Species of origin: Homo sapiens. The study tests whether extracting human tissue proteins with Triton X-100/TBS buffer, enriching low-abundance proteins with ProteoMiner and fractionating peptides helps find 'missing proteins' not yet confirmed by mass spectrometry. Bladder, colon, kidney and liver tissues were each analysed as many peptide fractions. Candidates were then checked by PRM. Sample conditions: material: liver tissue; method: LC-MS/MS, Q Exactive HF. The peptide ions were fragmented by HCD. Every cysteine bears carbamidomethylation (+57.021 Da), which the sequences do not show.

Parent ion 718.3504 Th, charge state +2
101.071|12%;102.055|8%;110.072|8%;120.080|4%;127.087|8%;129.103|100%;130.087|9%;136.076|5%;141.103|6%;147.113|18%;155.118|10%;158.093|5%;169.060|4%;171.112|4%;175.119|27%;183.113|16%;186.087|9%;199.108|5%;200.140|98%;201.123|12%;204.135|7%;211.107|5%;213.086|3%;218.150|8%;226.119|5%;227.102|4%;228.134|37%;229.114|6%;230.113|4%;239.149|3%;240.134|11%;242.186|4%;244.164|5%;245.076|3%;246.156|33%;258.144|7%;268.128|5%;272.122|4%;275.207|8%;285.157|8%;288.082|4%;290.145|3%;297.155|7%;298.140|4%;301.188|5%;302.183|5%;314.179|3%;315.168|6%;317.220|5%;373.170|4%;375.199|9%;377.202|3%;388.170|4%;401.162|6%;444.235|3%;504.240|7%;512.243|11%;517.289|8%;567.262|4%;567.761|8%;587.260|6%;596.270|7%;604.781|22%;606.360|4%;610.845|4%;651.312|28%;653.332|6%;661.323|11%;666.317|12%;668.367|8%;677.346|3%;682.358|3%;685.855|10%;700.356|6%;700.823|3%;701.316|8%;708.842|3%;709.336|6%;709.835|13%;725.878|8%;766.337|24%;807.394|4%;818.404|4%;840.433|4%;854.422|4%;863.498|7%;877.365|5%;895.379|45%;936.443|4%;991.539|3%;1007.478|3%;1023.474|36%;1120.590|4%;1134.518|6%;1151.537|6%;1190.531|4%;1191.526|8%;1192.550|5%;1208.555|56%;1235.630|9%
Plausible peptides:
1) NIGQKEDFEEAR	probable
Formula: C60H94N18O23 | Theoretical neutral mass: 1434.6739 Da | Precursor mass error: +8.6 ppm | Share of listed intensity explained: 57% | Protein's organism: Homo sapiens | Measured neutral mass: 1434.686 Da
Interpreted peaks: y(1) at 175.119, y(2) at 246.156, y(3) at 375.199, y(4) at 504.240, y(5) at 651.312, y(6) at 766.337, y(7) at 895.379, y(8) at 1023.474, y(8)(2+) at 512.243, y(9) at 1151.537, y(10) at 1208.555, y(10)(2+) at 604.781, y(11)(2+) at 661.323, b(2) at 228.134, b(3) at 285.157, b(10) at 1190.531, y(1)-NH3 at 158.093, y(7)-H2O at 877.365, y(9)-H2O(2+) at 567.262, y(9)-NH3(2+) at 567.761, y(10)-NH3 at 1191.526, y(10)-NH3(2+) at 596.270, b(2)-NH3 at 211.107, b(3)-NH3 at 268.128, b(6)-NH3 at 653.332, b(10)-NH3(2+) at 587.260, a(2) at 200.140, precursor-H2O(2+) at 709.336, precursor-NH3(2+) at 709.835, int IG at 171.112, int GQ at 186.087, int KE-H2O at 240.134, int ED at 245.076, int KE at 258.144, int KED at 373.170, immonium Q at 101.071, immonium E at 102.055, immonium F at 120.080